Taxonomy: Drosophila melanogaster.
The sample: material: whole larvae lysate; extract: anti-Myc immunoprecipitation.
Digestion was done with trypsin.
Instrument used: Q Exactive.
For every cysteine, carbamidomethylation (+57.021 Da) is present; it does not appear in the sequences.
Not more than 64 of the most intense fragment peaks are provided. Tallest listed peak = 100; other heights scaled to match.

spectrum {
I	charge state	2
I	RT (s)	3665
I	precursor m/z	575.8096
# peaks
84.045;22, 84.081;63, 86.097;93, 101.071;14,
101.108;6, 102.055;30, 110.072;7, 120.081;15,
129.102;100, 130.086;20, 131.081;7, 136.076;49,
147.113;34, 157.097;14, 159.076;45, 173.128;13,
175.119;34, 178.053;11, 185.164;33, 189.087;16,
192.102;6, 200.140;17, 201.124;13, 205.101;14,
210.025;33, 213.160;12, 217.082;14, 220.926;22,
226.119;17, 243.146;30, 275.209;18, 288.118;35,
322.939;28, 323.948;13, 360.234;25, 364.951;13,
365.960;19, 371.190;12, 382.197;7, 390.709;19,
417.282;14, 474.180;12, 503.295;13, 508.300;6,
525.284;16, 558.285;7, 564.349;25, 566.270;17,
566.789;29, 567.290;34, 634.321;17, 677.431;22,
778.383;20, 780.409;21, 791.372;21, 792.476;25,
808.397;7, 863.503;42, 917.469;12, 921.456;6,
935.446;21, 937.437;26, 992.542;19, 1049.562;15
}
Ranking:
1) TGEADIFAAKK [0.99]
Modified residues: none | Mass error: +1.4 ppm | Intensity explained: 48% | Cleavages seen: 8 of 10 | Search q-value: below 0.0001 | Species: Drosophila melanogaster | Observed mass: 1149.605 Da
Assignments:
* 147.113 = y1+
* 275.209 = y2+
* 417.282 = y4+
* 564.349 = y5+
* 677.431 = y6+
* 863.503 = y8+
* 992.542 = y9+
* 1049.562 = y10+
* 525.284 = y10++
* 159.076 = b2+
* 288.118 = b3+
* 474.180 = b5+
* 129.102 = y1-H2O+
* 130.086 = y1-NH3+
* 131.081 = a2+
* 567.290 = parent-NH3++
* 84.045 = E-H2O immonium
* 84.081 = K-NH3 immonium
* 86.097 = L/I immonium
* 101.108 = K immonium
* 102.055 = E immonium
* 120.081 = F immonium